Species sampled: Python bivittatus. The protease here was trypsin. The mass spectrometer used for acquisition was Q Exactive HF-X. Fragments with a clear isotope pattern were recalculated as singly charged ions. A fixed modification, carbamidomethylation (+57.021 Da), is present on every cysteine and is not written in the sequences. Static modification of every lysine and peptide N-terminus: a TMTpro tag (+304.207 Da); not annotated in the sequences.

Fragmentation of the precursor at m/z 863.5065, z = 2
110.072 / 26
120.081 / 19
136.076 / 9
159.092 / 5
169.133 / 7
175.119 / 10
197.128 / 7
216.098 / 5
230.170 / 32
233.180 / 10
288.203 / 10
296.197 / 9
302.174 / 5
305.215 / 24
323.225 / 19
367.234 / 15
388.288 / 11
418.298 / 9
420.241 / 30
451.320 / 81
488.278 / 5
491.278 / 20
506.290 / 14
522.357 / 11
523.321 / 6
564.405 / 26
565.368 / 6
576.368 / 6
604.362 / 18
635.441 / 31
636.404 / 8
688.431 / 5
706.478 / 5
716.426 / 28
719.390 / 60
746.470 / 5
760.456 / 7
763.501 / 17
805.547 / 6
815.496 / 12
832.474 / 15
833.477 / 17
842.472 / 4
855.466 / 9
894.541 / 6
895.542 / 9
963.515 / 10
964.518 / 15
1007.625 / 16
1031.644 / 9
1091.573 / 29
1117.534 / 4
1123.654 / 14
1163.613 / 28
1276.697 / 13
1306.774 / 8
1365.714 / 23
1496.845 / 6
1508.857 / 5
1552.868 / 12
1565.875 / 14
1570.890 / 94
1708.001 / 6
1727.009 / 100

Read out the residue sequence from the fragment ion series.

A neutral mass of 1724.998 Da follows from the precursor at m/z 863.5065 with charge 2+.

Take water plus a proton (19.018) as the start and read the y series from the C-terminus:
y1 451.320: +432.302 = K(+304.21)
y2 564.405: +113.085 = L/I
y3 635.441: +71.036 = A
y4 763.501: +128.060 = Q
y5 894.541: +131.040 = M
y6 1007.625: +113.084 = L/I
y(n) 1306.774: +299.149 = a gap, perhaps L/I + W
Subtracting the last y ion from MH+: 419.23 = D with the terminal +304.21

Reading from the N-terminal end, the b series starts at a proton (1.007):
b1 420.241: +419.234 = D with the terminal +304.21
b2 491.278: +71.037 = A
b3 604.362: +113.084 = L/I
b4 719.390: +115.028 = D
b5 832.474: +113.084 = L/I
b6 963.515: +131.041 = M
b7 1091.573: +128.058 = Q
From the last b ion up to MH+ less water: 616.42 = a stretch of undetermined residues

The matched peptide is DAIDLMQALK, calculated mass 1724.999 Da. The steps do not tell L from I, so the letters chosen there are not shown by the ladders.

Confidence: very high, 99%
Identified fragments:
305.215  tag ion
420.241  b1
451.320  y1
491.278  b2
564.405  y2
576.368  a3
604.362  b3
635.441  y3
719.390  b4
746.470  y4-17
763.501  y4
832.474  b5
894.541  y5
963.515  b6
1007.625  y6
1091.573  b7
1306.774  y9